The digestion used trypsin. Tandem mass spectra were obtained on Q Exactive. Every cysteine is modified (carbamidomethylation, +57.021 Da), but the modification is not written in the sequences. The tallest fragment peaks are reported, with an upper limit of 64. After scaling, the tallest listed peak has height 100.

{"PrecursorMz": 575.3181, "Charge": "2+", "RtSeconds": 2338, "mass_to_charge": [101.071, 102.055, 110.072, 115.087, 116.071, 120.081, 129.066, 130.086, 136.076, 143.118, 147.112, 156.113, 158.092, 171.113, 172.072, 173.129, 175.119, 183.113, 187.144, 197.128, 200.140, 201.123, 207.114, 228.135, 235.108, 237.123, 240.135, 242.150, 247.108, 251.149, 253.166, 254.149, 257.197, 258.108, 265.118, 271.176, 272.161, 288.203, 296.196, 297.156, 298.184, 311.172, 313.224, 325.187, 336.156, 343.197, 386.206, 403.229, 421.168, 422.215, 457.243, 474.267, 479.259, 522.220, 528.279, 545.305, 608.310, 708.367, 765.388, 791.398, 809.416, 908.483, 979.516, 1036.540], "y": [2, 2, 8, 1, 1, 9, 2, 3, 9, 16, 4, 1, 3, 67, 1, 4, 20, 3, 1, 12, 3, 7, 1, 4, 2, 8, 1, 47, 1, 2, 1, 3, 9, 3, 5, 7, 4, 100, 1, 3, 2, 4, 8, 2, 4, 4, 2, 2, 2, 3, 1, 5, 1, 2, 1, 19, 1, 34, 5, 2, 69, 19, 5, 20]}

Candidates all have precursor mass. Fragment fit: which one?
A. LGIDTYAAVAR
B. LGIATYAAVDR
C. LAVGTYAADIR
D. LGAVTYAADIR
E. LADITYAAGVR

D
Matches (b and y ions) = 4 for A, 4 for B, 8 for C, 12 for D and 2 for E.

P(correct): 99%
Peak assignments: y2+ (288.203), y7+ (809.416), b2+ (171.113), b3+ (242.150), y6+ (708.367), y1+ (175.119), y10+ (1036.540), y5+ (545.305), y8+ (908.483), a2+ (143.118), imm. Y (136.076), internal-TY-CO (237.123), y2-NH3+ (271.176), internal-VT (201.123), internal-TY (265.118), y9+ (979.516), y4+ (474.267), internal-AVT (272.161), internal-GAV (228.135), internal-VT-CO (173.129), internal-TYA (336.156), internal-VT-H2O (183.113), internal-AAD (258.108), internal-AVT-H2O (254.149), y1-NH3+ (158.092), y3+ (403.229), internal-GA (129.066), internal-GA-CO (101.071), internal-YA (235.108), y3-NH3+ (386.206), y7-H2O+ (791.398), internal-YAAD (421.168), internal-TY-H2O (247.108), y4-NH3+ (457.243), y5-NH3+ (528.279), internal-YA-CO (207.114)